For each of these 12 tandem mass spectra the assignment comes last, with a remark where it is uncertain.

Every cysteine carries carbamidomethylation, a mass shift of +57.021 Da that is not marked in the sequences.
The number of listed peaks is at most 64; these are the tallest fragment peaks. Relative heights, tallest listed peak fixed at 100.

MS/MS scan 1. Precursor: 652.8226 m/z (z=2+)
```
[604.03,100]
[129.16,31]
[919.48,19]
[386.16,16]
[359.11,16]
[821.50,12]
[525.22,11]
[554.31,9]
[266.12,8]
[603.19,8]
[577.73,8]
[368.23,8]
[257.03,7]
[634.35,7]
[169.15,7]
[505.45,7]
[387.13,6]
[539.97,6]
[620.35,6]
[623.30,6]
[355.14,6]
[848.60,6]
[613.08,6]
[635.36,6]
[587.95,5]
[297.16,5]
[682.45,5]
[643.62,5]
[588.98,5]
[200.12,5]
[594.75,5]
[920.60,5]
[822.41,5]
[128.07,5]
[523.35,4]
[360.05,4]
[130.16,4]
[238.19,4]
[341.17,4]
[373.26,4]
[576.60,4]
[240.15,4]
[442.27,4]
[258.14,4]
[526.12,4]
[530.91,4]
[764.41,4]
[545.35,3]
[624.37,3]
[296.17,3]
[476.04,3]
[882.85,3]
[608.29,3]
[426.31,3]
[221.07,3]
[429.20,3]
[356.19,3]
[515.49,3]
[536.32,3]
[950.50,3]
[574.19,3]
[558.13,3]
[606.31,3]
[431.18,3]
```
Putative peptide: AGKEPAKPS[+79.9663]PSR (confidence 98%)
Annotation:
359.11 y3 +PSR
623.30 y5 +PS[+79.9663]
919.48 y8 +PAK
129.16 b2 +AG
257.03 b3 +K
386.16 b4 +E
554.31 b6 +PA
682.45 b7 +K
341.17 y3-H2O
525.22 y5-H3PO4
606.31 y5-NH3
821.50 y8-H3PO4
950.50 y9-H3PO4
240.15 b3-NH3
368.23 b4-H2O
536.32 b6-H2O
848.60 b9-H3PO4
604.03 p-H3PO4++
360.05 y3 13C
920.60 y8 13C

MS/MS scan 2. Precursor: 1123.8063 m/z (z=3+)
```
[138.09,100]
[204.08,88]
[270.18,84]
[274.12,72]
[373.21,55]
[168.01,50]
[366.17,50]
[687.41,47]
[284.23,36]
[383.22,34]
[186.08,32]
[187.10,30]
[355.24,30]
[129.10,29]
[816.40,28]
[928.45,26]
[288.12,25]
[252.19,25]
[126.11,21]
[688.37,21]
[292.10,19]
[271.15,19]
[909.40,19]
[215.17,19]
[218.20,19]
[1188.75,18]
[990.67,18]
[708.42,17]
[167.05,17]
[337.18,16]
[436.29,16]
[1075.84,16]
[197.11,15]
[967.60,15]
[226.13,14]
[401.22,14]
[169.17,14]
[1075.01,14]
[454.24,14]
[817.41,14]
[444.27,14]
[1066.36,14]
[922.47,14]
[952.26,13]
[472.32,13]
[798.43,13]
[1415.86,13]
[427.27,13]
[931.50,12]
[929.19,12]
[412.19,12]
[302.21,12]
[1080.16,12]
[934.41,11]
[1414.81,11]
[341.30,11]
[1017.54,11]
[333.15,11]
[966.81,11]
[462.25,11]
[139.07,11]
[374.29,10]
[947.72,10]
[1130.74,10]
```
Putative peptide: unidentified

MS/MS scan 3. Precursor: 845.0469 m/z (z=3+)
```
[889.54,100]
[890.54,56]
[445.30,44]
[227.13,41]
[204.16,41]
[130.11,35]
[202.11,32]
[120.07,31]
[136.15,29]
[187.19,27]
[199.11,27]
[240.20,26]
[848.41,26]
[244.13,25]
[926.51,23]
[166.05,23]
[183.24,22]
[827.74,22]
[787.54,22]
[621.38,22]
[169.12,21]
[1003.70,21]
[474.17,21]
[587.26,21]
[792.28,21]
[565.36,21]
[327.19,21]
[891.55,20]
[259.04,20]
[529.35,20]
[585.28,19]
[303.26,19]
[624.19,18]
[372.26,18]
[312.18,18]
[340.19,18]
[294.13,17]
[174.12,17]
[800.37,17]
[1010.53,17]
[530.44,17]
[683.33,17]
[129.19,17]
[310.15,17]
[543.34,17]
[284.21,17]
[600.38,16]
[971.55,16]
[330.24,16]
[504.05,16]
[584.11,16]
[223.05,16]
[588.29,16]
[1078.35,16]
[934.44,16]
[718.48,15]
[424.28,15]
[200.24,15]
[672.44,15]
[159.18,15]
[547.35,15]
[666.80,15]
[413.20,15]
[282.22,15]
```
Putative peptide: none found

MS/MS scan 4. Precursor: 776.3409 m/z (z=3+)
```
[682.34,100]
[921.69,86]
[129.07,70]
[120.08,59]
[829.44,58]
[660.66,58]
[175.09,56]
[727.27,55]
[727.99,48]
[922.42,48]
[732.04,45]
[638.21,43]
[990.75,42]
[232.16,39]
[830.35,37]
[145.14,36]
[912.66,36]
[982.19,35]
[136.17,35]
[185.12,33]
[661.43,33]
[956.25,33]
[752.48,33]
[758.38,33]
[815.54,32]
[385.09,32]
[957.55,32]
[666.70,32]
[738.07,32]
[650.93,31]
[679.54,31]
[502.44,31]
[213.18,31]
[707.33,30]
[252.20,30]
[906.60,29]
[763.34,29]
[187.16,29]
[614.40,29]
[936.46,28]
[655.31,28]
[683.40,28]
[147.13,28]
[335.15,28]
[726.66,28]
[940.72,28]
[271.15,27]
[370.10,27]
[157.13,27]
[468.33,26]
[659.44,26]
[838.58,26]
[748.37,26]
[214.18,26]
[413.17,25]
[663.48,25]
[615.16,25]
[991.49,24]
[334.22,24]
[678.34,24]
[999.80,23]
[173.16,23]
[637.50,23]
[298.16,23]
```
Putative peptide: SGSSS[+79.9663]PDSEITELKFPSINHD (confidence 85%); else SGSS[+79.9663]SPDSEITELKFPSINHD (confidence 10%)
Annotation, taking the likeliest candidate:
271.15 y2 +HD
385.09 y3 +N
682.34 y6 +PSI
829.44 y7 +F
957.55 y8 +K
650.93 y11++ +TEL
707.33 y12++ +I
815.54 y14++ +SE
921.69 y16++ +PD
145.14 b2 +SG
232.16 b3 +S
999.80 y18-H3PO4++
906.60 b17-H2O++
120.08 F immonium
683.40 y6 13C
830.35 y7 13C

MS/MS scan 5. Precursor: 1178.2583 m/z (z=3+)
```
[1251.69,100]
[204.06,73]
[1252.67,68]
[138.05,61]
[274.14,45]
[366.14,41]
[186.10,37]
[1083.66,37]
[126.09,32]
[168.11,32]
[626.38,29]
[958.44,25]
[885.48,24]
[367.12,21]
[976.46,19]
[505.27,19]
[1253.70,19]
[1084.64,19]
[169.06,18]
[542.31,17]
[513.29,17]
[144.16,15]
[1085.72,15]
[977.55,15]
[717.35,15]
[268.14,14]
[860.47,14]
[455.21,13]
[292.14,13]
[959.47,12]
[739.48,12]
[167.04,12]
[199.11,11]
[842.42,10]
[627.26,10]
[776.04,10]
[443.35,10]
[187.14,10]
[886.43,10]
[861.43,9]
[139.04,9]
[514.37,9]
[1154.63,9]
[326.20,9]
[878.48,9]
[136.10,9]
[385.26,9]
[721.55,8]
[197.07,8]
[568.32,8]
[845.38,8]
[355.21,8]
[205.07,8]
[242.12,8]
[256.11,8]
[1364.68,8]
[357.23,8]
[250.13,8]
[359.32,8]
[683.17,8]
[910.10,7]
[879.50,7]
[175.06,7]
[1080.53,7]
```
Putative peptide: no peptide assigned

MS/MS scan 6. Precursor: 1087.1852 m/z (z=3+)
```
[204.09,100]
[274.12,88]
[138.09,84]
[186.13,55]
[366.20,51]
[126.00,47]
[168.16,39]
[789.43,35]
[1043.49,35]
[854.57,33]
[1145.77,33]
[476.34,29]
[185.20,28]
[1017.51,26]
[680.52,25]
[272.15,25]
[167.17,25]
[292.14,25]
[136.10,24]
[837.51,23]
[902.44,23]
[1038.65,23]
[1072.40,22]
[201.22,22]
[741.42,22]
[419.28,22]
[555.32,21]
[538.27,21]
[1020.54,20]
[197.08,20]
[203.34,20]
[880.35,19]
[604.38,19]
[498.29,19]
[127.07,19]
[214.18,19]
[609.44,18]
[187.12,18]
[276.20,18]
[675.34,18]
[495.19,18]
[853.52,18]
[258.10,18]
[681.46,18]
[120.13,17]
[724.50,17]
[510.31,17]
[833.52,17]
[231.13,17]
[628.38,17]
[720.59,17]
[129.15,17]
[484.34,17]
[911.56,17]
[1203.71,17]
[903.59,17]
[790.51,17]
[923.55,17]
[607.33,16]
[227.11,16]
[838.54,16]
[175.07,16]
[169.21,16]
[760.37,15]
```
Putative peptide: unassigned

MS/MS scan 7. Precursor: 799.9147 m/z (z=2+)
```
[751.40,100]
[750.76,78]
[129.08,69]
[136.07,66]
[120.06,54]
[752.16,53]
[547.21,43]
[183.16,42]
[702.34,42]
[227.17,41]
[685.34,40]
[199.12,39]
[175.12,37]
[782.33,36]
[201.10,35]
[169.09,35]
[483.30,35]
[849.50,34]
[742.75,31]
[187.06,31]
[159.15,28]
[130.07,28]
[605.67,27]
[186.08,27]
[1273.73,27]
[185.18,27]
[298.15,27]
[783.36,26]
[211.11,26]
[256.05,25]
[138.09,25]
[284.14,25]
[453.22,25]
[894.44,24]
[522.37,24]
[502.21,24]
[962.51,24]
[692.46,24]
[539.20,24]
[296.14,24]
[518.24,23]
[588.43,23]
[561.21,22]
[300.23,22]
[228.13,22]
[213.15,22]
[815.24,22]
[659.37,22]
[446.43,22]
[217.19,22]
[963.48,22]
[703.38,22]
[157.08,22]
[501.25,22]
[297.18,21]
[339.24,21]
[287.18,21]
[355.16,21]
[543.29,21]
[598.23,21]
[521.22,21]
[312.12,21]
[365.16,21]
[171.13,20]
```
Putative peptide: no peptide assigned

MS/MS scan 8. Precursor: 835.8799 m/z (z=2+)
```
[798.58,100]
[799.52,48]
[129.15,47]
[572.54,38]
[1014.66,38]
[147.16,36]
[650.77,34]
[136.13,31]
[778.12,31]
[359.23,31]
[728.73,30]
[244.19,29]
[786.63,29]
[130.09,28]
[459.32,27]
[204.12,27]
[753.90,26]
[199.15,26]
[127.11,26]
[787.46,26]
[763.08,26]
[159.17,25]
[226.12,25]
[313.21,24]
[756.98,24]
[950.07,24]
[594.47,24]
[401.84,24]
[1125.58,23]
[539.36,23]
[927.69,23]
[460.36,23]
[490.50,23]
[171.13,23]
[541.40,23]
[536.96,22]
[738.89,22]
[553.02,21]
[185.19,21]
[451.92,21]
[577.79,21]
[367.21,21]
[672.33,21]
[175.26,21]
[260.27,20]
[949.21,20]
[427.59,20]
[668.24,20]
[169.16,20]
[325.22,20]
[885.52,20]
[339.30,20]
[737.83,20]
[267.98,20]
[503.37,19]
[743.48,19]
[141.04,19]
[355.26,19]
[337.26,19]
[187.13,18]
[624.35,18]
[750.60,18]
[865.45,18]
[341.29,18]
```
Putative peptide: VSSS[+79.9663]SESEPELAQLK (confidence 35%); else VSSSS[+79.9663]ESEPELAQLK (confidence 30%); else VSS[+79.9663]SSESEPELAQLK (confidence 25%); else VS[+79.9663]SSSESEPELAQLK (confidence 5%)
Annotation, taking the likeliest candidate:
147.16 y1 +K
260.27 y2 +L
459.32 y4 +AQ
798.58 y7 +PEL
927.69 y8 +E
1014.66 y9 +S
786.63 y14++
187.13 b2 +VS
129.15 y1-H2O
169.16 b2-H2O
159.17 a2
572.54 y5 or y10++
799.52 y7 13C

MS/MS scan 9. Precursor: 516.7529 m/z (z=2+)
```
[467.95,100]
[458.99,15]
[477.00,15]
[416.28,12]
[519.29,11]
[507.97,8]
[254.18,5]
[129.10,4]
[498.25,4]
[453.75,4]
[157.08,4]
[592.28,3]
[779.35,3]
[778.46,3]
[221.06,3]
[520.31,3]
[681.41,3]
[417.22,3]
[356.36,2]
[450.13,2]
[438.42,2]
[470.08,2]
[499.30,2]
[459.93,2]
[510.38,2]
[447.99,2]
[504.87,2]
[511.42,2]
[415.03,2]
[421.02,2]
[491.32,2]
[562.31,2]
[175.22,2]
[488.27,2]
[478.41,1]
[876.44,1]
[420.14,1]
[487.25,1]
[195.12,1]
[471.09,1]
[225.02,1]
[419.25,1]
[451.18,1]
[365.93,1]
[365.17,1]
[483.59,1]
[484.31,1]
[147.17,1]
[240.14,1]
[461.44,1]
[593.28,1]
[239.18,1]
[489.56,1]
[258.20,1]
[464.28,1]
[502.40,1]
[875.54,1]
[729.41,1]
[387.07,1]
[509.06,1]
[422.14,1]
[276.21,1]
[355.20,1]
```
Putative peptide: unknown

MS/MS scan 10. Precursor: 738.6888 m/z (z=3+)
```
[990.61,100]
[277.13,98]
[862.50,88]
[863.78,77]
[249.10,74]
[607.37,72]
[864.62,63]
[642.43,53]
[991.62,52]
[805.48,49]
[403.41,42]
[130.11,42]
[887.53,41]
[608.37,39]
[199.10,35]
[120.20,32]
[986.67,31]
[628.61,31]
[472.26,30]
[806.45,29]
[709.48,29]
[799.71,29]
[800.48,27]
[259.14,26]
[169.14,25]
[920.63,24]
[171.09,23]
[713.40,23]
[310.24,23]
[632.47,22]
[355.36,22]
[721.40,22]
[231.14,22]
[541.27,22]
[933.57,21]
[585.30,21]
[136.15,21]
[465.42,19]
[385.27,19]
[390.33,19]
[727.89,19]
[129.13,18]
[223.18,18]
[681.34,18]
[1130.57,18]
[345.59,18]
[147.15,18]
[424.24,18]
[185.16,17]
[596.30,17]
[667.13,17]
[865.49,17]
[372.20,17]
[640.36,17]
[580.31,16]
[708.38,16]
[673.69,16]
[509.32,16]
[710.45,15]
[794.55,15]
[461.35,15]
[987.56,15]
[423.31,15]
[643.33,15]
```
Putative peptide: EFLPTSWS[+79.9663]PVGAGPTPSLYK (confidence 95%)
Annotation:
147.15 y1 +K
310.24 y2 +Y
423.31 y3 +L
607.37 y5 +PS
708.38 y6 +T
805.48 y7 +P
403.41 y7++
862.50 y8 +G
933.57 y9 +A
990.61 y10 +G
277.13 b2 +EF
390.33 b3 +L
129.13 y1-H2O
628.61 y13-H3PO4++
721.40 y14-H3PO4++
920.63 y18-H3PO4++
259.14 b2-H2O
372.20 b3-H2O
632.47 b11-H2O++
887.53 b17-H2O++
249.10 a2
120.20 F immonium
136.15 Y immonium
806.45 y7 13C
991.62 y10 13C

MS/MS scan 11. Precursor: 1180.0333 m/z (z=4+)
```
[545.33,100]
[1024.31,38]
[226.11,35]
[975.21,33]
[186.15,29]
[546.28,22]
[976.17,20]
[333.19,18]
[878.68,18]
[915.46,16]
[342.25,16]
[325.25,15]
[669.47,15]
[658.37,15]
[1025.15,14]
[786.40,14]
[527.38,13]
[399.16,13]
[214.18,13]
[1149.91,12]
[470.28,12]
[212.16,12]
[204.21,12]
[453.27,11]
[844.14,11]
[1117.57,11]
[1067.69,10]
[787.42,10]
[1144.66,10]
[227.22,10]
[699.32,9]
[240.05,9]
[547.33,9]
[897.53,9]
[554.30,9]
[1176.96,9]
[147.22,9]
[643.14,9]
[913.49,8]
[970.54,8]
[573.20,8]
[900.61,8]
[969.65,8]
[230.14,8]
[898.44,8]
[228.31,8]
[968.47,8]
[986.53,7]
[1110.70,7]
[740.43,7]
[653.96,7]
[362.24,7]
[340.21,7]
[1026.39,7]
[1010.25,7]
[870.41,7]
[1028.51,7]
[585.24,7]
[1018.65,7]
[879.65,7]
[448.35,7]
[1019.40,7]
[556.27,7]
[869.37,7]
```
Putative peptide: none found

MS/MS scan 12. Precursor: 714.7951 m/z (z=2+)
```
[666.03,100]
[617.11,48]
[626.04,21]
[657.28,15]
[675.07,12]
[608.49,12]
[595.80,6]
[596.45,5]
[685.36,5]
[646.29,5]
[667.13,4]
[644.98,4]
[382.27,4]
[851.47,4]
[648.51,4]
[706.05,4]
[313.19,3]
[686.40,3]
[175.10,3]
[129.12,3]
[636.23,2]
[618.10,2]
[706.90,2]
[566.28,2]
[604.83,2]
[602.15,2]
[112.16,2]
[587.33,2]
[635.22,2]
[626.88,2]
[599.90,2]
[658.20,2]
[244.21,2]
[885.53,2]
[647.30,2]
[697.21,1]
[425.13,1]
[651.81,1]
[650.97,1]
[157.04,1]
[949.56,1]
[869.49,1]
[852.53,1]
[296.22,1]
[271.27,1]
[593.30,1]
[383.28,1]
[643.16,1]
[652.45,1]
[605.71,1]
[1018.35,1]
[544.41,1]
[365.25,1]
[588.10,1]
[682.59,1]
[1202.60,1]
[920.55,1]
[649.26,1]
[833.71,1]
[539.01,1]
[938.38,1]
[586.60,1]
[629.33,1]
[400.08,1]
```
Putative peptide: RRS[+79.9663]PS[+79.9663]PYYSR (confidence 90%); else RRS[+79.9663]PSPYYS[+79.9663]R (confidence 10%)
Annotation, taking the likeliest candidate:
175.10 y1 +R
685.36 y5
313.19 b2 +RR
851.47 y7-H3PO4
1018.35 y8-H3PO4
382.27 b3-H3PO4
646.29 b5-H3PO4
129.12 a1
666.03 p-H3PO4++
706.05 p-H2O++
383.28 b3-H3PO4 13C
647.30 b5-H3PO4 13C
852.53 y7-H3PO4 13C

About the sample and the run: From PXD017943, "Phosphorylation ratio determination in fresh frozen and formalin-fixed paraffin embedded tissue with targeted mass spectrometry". The biological material was derived from Homo sapiens. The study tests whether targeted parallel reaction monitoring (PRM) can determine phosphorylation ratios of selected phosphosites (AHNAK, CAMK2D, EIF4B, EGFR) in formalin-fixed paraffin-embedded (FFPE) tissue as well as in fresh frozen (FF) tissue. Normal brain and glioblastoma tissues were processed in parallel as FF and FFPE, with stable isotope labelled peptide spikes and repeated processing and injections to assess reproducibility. Spectra from Orbitrap Fusion Lumos. Fragment tolerance: 0.5 m/z.